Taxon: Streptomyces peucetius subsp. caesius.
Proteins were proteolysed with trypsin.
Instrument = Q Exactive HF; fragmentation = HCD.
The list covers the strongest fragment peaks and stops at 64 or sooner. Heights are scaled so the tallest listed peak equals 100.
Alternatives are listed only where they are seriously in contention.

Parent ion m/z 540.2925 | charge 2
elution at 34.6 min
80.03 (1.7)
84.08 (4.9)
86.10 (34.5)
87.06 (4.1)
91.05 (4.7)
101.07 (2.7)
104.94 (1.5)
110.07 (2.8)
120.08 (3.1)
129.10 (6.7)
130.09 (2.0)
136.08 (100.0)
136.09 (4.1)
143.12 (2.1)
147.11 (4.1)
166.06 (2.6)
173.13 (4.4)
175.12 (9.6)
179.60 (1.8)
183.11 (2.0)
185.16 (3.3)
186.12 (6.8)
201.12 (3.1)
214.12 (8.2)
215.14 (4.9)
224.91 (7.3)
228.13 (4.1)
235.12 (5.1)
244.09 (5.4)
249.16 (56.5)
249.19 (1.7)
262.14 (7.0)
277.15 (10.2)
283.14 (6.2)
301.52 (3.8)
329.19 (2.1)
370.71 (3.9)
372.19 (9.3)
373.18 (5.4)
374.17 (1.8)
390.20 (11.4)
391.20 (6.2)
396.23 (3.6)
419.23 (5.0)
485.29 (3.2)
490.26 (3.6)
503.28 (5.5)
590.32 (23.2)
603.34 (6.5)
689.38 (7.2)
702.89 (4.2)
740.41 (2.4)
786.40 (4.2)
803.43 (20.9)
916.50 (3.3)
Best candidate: YLNVSIQDK (99%)
Modified residues: none
Share of listed intensity explained: 79%
Cleavages seen: 8 of 8
Neutral mass: 1078.570 Da
Order not fixed by the main ion series: none
Ions assigned:
y1 147.11
y2 262.14
y3 390.20
y4 503.28
y5 590.32
y6 689.38
y7 803.43
y8 916.50
b2 277.15
b3 391.20
b4 490.26
y1-H2O 129.10
y1-NH3 130.09
y3-H2O 372.19
y3-NH3 373.18
y7-NH3 786.40
b3-NH3 374.17
a2 249.16
int. SI-CO 173.13
int. SI-H2O 183.11
int. NV-CO 186.12
int. SI 201.12
int. NV 214.12
int. LN 228.13
int. QD 244.09
K-NH3 immonium 84.08
L/I immonium 86.10
N immonium 87.06
Q immonium 101.07
Y immonium 136.08